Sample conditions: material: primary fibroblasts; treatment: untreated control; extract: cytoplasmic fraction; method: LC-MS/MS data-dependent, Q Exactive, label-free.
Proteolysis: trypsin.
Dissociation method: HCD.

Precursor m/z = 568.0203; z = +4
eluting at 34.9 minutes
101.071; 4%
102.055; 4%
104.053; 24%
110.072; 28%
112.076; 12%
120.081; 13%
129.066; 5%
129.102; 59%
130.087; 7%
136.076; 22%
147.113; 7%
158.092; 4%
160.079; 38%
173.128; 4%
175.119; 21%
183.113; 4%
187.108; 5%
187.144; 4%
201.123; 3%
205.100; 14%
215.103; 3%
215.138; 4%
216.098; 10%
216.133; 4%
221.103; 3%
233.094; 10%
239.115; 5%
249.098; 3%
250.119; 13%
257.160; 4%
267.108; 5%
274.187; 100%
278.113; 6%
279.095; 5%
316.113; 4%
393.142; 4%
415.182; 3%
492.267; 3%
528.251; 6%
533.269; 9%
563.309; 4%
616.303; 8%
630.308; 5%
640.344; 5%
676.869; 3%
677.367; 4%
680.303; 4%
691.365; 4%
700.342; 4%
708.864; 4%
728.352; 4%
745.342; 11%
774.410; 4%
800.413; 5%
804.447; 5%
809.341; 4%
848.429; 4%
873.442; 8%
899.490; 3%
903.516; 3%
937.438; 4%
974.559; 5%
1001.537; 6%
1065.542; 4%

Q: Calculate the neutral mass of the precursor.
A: The m/z less the proton mass (1.00728), all multiplied by 4, is 2268.052 Da.

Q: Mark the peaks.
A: y1 +R 175.119 | y2 +V 274.187 | y5 +SGD 533.269 | y6 +M(ox) 680.303 | y7 +E 809.341 | y8 +K 937.438 | y9 +K 1065.542 | y11++ +TI 640.344 | y12++ +H 708.864 | b2 +MT 233.094 | y1-NH3 158.092 | y2-NH3 257.160 | y6-CH4SO 616.303 | y7-CH4SO 745.342 | y8-CH4SO 873.442 | y9-CH4SO 1001.537 | y12-CH4SO++ 676.869 | y12-NH3++ 700.342 | a2 205.100 | DV-CO internal 187.108 | TI-CO internal 187.144 | DV internal 215.103 | TI internal 215.138 | TN internal 216.098 | HT-H2O internal 221.103 | HT internal 239.115 | EH-H2O internal 249.098 | NY-CO internal 250.119 | EH internal 267.108 | NY internal 278.113 | YD internal 279.095 | NYD internal 393.142 | Imm-E 102.055 | Imm-M 104.053 | Imm-H 110.072 | Imm-Y 136.076 | y12-CH4SO++ isotope 677.367

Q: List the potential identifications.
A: MTNYDVEHTIKKEM(ox)SGDVR (confidence 99%)

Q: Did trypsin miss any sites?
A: The peptide has 2, after K11 and K12.